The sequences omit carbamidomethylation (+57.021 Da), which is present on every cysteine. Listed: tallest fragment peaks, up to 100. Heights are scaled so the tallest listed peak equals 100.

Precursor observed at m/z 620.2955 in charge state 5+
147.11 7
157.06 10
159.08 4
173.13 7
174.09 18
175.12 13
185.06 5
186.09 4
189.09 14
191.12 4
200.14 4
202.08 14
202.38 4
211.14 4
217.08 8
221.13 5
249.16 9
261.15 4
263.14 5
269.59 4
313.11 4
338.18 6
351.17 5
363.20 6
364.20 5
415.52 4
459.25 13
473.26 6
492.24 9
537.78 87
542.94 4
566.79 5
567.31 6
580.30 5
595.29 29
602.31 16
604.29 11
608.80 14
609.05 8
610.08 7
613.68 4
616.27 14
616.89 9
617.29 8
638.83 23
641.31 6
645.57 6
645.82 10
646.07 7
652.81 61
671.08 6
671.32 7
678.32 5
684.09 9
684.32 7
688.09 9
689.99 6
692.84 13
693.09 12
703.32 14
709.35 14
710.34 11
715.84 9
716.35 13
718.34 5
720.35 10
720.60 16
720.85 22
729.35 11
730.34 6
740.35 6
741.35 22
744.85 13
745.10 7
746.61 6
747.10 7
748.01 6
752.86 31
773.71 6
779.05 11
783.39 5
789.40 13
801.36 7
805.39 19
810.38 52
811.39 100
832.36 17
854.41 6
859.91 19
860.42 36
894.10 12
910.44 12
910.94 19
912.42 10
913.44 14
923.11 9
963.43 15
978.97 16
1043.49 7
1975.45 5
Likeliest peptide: NSESTFPLHQHTVDSLDDERPSIETSR (confidence 99%)
Chemical formula: C129H201N39O50
Mass error: +0.9 ppm
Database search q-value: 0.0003
Order not shown by the fragments: N1-S2, H9-Q10, P21-I23, T25-S26
Explained peaks:
| m/z | ion |
|---|---|
| 174.09 | a2 |
| 175.12 | y1 |
| 185.06 | b2-NH3 |
| 189.09 | int ST |
| 202.08 | b2 |
| 217.08 | int SE |
| 313.11 | b3-H2O |
| 338.18 | int HTV |
| 363.20 | y3 |
| 473.26 | y8 2+ |
| 492.24 | y4 |
| 537.78 | y9 2+ |
| 595.29 | y10 2+ |
| 616.89 | p-NH3 5+ |
| 652.81 | y11 2+ |
| 709.35 | y12 2+ |
| 741.35 | y19 3+ |
| 752.86 | y13 2+ |
| 779.05 | y20 3+ |
| 789.40 | y7 |
| 801.36 | y14-H2O 2+ |
| 810.38 | y14 2+ |
| 811.39 | y21 3+ |
| 832.36 | b15-NH3 2+ |
| 859.91 | y15 2+ |
| 860.42 | y22 3+ |
| 894.10 | y23 3+ |
| 910.44 | y16 2+ |
| 910.94 | y16 2+ isotope |
| 912.42 | b24 3+ |
| 923.11 | y24 3+ |
| 978.97 | y17 2+ |
Likely co-fragmented peptide: LPQDLSEEIEEDPTGGK, 3+, precursor 619.63. Ions: y1 147.11, b2 211.14, y5 459.25, b5 567.31, y7 703.32, b7 783.39

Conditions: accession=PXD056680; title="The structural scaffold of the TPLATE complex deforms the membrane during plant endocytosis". The specimen is from Arabidopsis thaliana. The study determines the structure and flexibility of the plant TPLATE endocytic complex by integrative structural approaches including crosslinking mass spectrometry. The peptides come from proteins digested with trypsin.